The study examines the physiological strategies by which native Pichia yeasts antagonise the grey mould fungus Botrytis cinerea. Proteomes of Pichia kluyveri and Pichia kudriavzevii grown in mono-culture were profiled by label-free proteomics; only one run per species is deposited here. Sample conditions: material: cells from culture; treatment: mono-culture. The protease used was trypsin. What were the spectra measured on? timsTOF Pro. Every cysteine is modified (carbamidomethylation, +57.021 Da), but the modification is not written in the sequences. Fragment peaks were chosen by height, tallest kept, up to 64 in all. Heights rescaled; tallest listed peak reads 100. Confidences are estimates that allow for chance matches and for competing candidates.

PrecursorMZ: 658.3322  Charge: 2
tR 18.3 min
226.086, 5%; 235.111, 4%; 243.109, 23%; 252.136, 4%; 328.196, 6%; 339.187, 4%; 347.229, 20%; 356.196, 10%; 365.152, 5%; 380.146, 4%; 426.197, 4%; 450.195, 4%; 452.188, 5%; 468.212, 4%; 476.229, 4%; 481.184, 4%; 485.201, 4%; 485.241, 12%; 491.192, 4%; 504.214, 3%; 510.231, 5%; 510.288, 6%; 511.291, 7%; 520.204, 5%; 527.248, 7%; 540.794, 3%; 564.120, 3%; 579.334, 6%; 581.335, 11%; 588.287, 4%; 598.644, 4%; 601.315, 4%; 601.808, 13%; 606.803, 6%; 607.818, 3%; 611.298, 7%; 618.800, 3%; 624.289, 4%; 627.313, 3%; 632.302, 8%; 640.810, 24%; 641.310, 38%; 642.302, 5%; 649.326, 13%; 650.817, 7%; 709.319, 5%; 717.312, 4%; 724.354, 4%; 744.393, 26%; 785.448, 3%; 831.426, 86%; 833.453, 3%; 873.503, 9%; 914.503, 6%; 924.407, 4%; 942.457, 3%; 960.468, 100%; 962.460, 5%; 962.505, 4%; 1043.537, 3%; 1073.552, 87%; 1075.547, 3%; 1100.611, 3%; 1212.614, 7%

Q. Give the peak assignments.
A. 347.23 is y3 | 510.29 is y4 | 581.34 is y5 | 744.39 is y6 | 831.43 is y7 | 960.47 is y8 | 1073.55 is y9 | 601.32 is y10 2+ | 243.11 is b2 | 356.20 is b3 | 942.46 is y8-H2O | 468.21 is b4-NH3 | 328.20 is a3 | 649.33 is parent-H2O 2+ | 380.15 is internal ESY | 485.20 is internal SYAY

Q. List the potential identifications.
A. NQLESYAYSLK - firm, 99%

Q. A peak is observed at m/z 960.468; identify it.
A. The peak at m/z 960.468 comes from y8, that is, the last 8 residues (ESYAYSLK), charge 1+.

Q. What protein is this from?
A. Hsp70 family ATPase (DAPK24_018700, A0AAV5R1K2, Pichia kluyveri), residues 540 to 550.

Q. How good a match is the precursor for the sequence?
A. theoretical_mz=658.3301; error=+3.2 ppm.